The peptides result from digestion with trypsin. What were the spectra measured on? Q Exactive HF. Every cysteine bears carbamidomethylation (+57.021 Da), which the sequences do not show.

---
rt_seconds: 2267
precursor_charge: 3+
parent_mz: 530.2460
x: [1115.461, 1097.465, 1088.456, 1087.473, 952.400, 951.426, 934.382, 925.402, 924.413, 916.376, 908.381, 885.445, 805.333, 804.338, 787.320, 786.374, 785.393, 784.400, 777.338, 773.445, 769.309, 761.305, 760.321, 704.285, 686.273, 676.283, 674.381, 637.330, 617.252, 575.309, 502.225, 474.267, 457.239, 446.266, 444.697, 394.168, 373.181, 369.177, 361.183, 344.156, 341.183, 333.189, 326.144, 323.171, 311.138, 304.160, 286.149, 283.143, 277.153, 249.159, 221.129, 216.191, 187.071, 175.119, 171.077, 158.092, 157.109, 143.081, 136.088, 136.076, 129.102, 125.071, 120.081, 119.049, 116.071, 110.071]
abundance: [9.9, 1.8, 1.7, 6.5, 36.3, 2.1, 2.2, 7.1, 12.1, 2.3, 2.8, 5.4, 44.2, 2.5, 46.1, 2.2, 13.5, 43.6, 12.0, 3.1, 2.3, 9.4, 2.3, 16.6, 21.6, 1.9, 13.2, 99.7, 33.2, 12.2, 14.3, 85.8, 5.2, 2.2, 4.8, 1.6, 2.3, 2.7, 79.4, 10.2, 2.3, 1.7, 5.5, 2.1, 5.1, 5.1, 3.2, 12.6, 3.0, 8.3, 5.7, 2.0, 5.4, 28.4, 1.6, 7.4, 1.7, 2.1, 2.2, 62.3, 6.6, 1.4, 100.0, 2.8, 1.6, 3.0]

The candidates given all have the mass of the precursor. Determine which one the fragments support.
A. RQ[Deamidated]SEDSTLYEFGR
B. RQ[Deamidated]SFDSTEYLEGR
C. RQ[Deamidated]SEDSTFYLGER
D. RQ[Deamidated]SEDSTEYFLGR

RQ[Deamidated]SEDSTFYLGER, listed as C. The counts of b and y ions that match are 9 for A, 8 for B, 15 for C and 10 for D.

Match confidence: 99%
Assignments:
* 175.119 = y1
* 304.160 = y2
* 361.183 = y3
* 474.267 = y4
* 637.330 = y5
* 784.400 = y6
* 885.445 = y7
* 286.149 = b2
* 373.181 = b3
* 502.225 = b4
* 617.252 = b5
* 704.285 = b6
* 805.333 = b7
* 952.400 = b8
* 1115.461 = b9
* 157.109 = y1-H2O
* 158.092 = y1-NH3
* 344.156 = y3-NH3
* 457.239 = y4-NH3
* 686.273 = b6-H2O
* 787.320 = b7-H2O
* 394.168 = b7-H2O++
* 934.382 = b8-H2O
* 777.338 = a7
* 1087.473 = a9
* 187.071 = internal GE
* 249.159 = internal YL-CO
* 277.153 = internal YL
* 283.143 = internal FY-CO
* 311.138 = internal FY
* 120.081 = immonium F
* 136.076 = immonium Y